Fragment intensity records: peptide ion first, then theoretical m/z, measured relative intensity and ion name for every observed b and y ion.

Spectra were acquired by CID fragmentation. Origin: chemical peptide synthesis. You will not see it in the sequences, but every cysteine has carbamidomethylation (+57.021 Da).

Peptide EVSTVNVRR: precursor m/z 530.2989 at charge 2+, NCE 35
175.119 16 y1
229.118 4 b2
272.669 2 y4^2
316.150 1 b3
322.204 2 y5^2
331.220 2 y2
372.727 6 y6^2
416.243 16 y7^2
417.198 1 b4
430.288 3 y3
465.778 100 y8^2
516.266 1 b5
544.331 5 y4
630.309 1 b6
643.400 3 y5
729.378 1 b7
744.448 2 y6
831.480 5 y7
885.479 23 b8
930.548 1 y8

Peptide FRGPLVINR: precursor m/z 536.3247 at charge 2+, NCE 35
175.119 24 y1
251.161 1 y4^2
286.171 2 b5^2
289.162 7 y2
304.177 31 b2
307.703 1 y5^2
335.705 1 b6^2
356.229 5 y6^2
361.198 6 b3
392.247 2 b7^2
402.246 20 y3
449.269 5 b8^2
462.791 10 y8^2
501.314 20 y4
571.335 8 b5
614.398 7 y5
670.404 28 b6
711.451 18 y6
768.473 100 y7
783.488 22 b7
897.531 31 b8
924.574 1 y8

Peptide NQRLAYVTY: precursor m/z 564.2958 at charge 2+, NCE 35
182.081 16 y1
243.109 1 b2
283.129 26 y2
292.169 1 b5^2
373.701 1 b6^2
382.197 6 y3
399.210 2 b3
423.235 4 b7^2
443.245 1 y7^2
473.759 100 b8^2
507.274 1 y8^2
512.294 2 b4
545.261 11 y4
583.331 15 b5
616.298 1 y5
729.382 1 y6
746.394 16 b6
845.463 40 b7
885.483 2 y7
946.510 22 b8
1013.541 1 y8

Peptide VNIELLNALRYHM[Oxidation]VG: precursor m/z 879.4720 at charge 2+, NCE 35
322.143 4 y3
327.203 1 b3
446.229 1 y7^2
456.245 2 b4
459.202 6 y4
568.843 5 b10^2
569.329 5 b5
595.311 1 y10^2
622.265 8 y5
650.375 1 b11^2
651.853 3 y11^2
682.413 3 b6
716.374 3 y12^2
718.904 26 b12^2
772.916 6 y13^2
778.366 16 y6
792.422 100 b13^2
796.456 4 b7
829.938 3 y14^2
841.956 60 b14^2
867.493 4 b8
891.451 8 y7
962.488 8 y8
980.578 3 b9
1076.531 18 y9
1136.679 25 b10
1189.615 11 y10
1299.742 23 b11
1302.699 5 y11
1431.741 2 y12
1436.801 15 b12
1544.825 1 y13

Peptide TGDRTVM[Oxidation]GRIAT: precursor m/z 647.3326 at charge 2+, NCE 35
191.103 1 y2
274.103 1 b3
304.187 1 y3
382.210 1 y7^2
389.182 1 b7^2
430.204 10 b4
432.734 1 y8^2
460.288 5 y4
495.743 32 b9^2
510.785 78 y9^2
517.309 12 y5
531.252 5 b5
552.285 8 b10^2
568.298 7 y10^2
587.803 100 b11^2
596.809 52 y11^2
630.321 27 b6
664.345 5 y6
763.413 5 y7
777.356 6 b7
834.377 2 b8
864.461 9 y8
990.479 1 b9
1020.562 1 y9
1174.600 1 b11

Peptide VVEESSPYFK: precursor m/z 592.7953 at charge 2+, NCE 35
199.144 16 b2
294.181 3 y2
328.187 8 b3
364.684 1 y6^2
429.206 1 y7^2
457.229 10 b4
457.245 10 y3
493.727 16 y8^2
543.261 7 y9^2
544.261 8 b5
554.297 26 y4
631.293 4 b6
641.329 20 y5
728.346 28 b7
728.361 28 y6
857.404 29 y7
891.409 2 b8
986.447 100 y8
1038.478 5 b9
1085.515 2 y9

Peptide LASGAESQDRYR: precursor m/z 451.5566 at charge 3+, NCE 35
175.119 1 y1
185.128 8 b2
247.645 1 y3^2
272.160 1 b3
305.159 1 y4^2
329.182 1 b4
338.182 1 y2
369.188 1 y5^2
400.219 1 b5
412.704 3 y6^2
477.225 3 y7^2
494.283 1 y3
512.744 3 y8^2
529.262 1 b6
541.255 4 y9^2
584.771 100 y10^2
589.775 1 b11^2
609.310 1 y4
616.294 1 b7
620.289 7 y11^2
744.352 1 b8
824.401 1 y6
859.379 1 b9
953.444 1 y7

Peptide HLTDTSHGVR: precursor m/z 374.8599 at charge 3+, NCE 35
126.079 1 b2^2
166.108 2 y3^2
175.119 42 y1
176.603 3 b3^2
234.638 51 y4^2
251.150 35 b2
274.187 7 y2
278.154 17 y5^2
284.640 1 b5^2
328.156 5 b6^2
328.677 100 y6^2
331.209 82 y3
352.198 5 b3
386.191 13 y7^2
396.685 20 b7^2
425.196 12 b8^2
436.715 79 y8^2
467.225 71 b4
468.268 58 y4
493.257 63 y9^2
555.300 8 y5
568.273 10 b5
655.305 8 b6
656.347 7 y6
771.374 3 y7

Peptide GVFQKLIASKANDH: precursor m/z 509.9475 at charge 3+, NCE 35
156.077 5 y1
157.097 2 b2
228.596 1 y4^2
271.104 1 y2
280.663 1 b5^2
292.643 2 y5^2
304.166 3 b3
336.159 6 y6^2
337.205 2 b6^2
371.678 11 y7^2
385.147 3 y3
393.747 1 b7^2
428.220 4 y8^2
429.266 2 b8^2
432.224 2 b4
456.184 20 y4
484.762 10 y9^2
536.829 1 b10^2
548.809 11 y10^2
560.319 2 b5
584.279 5 y5
612.838 11 y11^2
629.369 2 b12^2
671.311 11 y6
673.403 9 b6
686.373 100 y12^2
686.883 100 b13^2
735.907 1 y13^2
742.348 12 y7
786.487 8 b7
855.432 4 y8
857.524 5 b8
944.556 3 b9
968.516 2 y9
1072.651 1 b10
1096.611 1 y10
1143.688 1 b11

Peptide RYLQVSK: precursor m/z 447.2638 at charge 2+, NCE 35
147.113 43 y1
231.140 3 y4^2
234.145 39 y2
281.161 9 b4^2
287.682 4 y5^2
320.172 5 b2
333.213 39 y3
369.213 25 y6^2
374.211 26 b6^2
433.256 54 b3
461.272 8 y4
561.314 49 b4
574.356 10 y5
660.383 96 b5
737.419 11 y6
747.415 100 b6

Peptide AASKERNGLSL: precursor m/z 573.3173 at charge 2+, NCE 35
219.134 19 y2
230.114 3 b3
244.129 1 b5^2
322.180 1 b6^2
332.218 3 y3
358.208 4 b4
379.201 6 b7^2
389.239 1 y4
394.717 1 y7^2
407.712 3 b8^2
458.764 26 y8^2
464.254 36 b9^2
487.251 12 b5
502.280 100 y9^2
507.770 47 b10^2
537.799 29 y10^2
643.352 9 b6
659.383 29 y6
757.395 7 b7
788.426 51 y7
814.417 4 b8
916.521 8 y8
927.501 30 b9
1003.553 12 y9
1014.533 1 b10

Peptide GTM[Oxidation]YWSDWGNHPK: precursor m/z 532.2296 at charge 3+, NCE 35
159.076 5 b2
191.116 1 y3^2
244.166 10 y2
248.137 1 y4^2
276.648 2 y5^2
306.112 8 b3
369.688 36 y6^2
381.224 2 y3
427.201 9 y7^2
469.175 7 b4
470.717 11 y8^2
495.267 4 y4
552.289 13 y5
563.757 26 y9^2
645.289 100 y10^2
655.254 5 b5
676.262 9 b11^2
718.806 100 y11^2
724.788 5 b12^2
738.368 8 y6
742.286 3 b6
769.330 2 y12^2
853.395 4 y7
857.313 4 b7
940.427 2 y8
1043.393 1 b8
1100.414 1 b9
1126.506 1 y9